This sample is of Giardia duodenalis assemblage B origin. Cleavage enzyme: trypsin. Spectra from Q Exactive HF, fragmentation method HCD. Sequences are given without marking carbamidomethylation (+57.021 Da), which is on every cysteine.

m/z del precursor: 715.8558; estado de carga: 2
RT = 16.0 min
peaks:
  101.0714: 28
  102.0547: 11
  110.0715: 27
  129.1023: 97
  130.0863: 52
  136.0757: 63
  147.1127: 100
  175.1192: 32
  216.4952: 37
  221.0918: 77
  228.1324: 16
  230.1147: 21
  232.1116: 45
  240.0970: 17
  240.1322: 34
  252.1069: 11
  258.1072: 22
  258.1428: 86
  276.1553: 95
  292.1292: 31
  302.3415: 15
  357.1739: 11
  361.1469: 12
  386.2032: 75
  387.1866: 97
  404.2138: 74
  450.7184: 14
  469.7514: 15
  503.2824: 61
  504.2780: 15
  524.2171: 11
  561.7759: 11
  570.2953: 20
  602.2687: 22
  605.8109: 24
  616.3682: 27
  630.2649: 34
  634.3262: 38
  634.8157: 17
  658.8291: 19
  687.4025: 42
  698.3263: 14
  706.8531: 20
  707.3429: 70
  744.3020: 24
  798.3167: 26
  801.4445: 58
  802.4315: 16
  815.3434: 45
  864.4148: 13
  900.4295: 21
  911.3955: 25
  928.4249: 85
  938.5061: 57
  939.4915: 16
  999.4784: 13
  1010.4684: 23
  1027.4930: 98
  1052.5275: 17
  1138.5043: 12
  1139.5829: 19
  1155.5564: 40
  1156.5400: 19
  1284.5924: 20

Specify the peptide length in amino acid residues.
Number of residues: 13.

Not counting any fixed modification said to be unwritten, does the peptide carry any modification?
No, there is none to report.

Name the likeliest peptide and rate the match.
YGASNHNALVQEK
Probability correct: 0.99
Could also be: none

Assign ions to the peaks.
mz,ion
147.1127,y1
1027.4930,b10
387.1866,y3-NH3
129.1023,y1-H2O
276.1553,y2
258.1428,y2-H2O
928.4249,b9
221.0918,b2
386.2032,y3-H2O
404.2138,y3
707.3429,prec-NH3^2
136.0757,Imm-Y
503.2824,y4
801.4445,y7
938.5061,y8
130.0863,y1-NH3
815.3434,b8
687.4025,y6
1155.5564,b11
634.3262,y12^2
630.2649,b6
292.1292,b3
101.0714,Imm-Q
110.0715,Imm-H
616.3682,y5
798.3167,b8-NH3
911.3955,b9-NH3
605.8109,y11^2
744.3020,b7
1010.4684,b10-NH3
258.1072,QE internal
602.2687,a6
900.4295,a9
230.1147,QE-CO internal
570.2953,y10^2
706.8531,prec-H2O^2
1284.5924,b12
1139.5829,y10
240.0970,QE-H2O internal
228.1324,VQ internal
469.7514,y8^2
361.1469,b4-H2O
252.1069,NH internal
102.0547,Imm-E
561.7759,y10-NH3^2
357.1739,VQE internal

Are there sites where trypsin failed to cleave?
There are none.

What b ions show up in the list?
b2, b3, b6, b7, b8, b9, b10, b11 and b12.

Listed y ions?
y1, y2, y3, y4, y5, y6, y7, y8, y10, y11 and y12.